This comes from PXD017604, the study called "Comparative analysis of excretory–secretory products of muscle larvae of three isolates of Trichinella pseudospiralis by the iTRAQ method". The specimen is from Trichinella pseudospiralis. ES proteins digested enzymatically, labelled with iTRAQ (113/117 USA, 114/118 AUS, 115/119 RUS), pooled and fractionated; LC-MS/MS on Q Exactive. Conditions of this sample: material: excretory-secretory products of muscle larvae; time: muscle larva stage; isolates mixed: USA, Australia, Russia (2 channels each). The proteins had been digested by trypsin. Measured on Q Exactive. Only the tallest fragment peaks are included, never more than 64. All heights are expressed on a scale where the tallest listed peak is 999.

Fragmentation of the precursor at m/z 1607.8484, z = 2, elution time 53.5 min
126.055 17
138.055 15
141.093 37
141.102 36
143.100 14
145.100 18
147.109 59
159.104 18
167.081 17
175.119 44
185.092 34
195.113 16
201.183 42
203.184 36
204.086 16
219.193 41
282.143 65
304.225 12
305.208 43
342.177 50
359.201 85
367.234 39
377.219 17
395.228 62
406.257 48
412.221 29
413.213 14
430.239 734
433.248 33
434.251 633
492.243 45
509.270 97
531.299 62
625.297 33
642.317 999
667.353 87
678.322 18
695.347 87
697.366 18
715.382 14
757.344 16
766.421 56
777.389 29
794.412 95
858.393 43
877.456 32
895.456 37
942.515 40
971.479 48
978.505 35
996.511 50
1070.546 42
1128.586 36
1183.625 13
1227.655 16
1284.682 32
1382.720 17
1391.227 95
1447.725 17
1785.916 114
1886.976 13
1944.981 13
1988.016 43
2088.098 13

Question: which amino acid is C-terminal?
R, arginine.

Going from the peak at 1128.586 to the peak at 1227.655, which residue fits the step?
Gap 99.069: valine (V), residue mass 99.068.

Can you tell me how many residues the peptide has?
27 residues.

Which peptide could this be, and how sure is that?
(+304.21)-EPPSLNWVTTPGALYTIVLTDPDAPSR
Match confidence: very strong, 99%
Alternative assignments: none close

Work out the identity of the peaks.
internal PS-H2O (167.081); y1 (175.119); internal PS (185.092); internal PP (195.113); internal PPS (282.143); y3-NH3 (342.177); y3 (359.201); internal PPSL (395.228); a1 (406.257); y4-H2O (412.221); y4-NH3 (413.213); y4 (430.239); b1 (434.251); internal PPSLN (509.270); b2 (531.299); y6-NH3 (625.297); y6 (642.317); internal PPSLNW (695.347); b4-H2O (697.366); b4 (715.382); y7 (757.344); y8 (858.393); b6 (942.515); y9 (971.479); y10 (1070.546); b7 (1128.586); y11 (1183.625); b8 (1227.655); y12 (1284.682); y26-NH3²⁺ (1382.720); y26²⁺ (1391.227); y13 (1447.725); y17 (1785.916); y18 (1886.976); y19 (1988.016)

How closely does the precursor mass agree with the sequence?
We calculate m/z 1607.8505, so the error is -1.3 ppm.

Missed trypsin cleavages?
None were missed.

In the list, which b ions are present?
b1, b2, b4, b6, b7 and b8.

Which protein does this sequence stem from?
Dedicator of cytokinesis protein 1 (DOCK1, A0A0V1FZ45), residues 94 to 120; the same sequence is also encoded elsewhere (other genes: 1).